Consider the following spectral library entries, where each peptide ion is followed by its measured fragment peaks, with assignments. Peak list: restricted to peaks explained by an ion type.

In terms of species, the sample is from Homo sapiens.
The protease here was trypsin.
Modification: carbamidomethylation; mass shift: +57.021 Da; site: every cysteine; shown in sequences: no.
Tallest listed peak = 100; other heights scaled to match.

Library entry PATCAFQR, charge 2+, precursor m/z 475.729
(141.102 | 31) "a2"
(155.081 | 13) "internal-AT-H2O"
(158.092 | 8) "y1-NH3"
(169.097 | 20) "b2"
(173.092 | 11) "internal-AT"
(175.119 | 38) "y1"
(270.144 | 4) "b3"
(286.150 | 7) "y2-NH3"
(303.179 | 3) "y2"
(450.246 | 8) "y3"
(521.283 | 20) "y4"
(664.289 | 2) "y5-NH3"
(681.314 | 36) "y5"
(782.360 | 100) "y6"
(835.380 | 2) "y7-H2O"
(853.396 | 87) "y7"
ID confidence: 0.99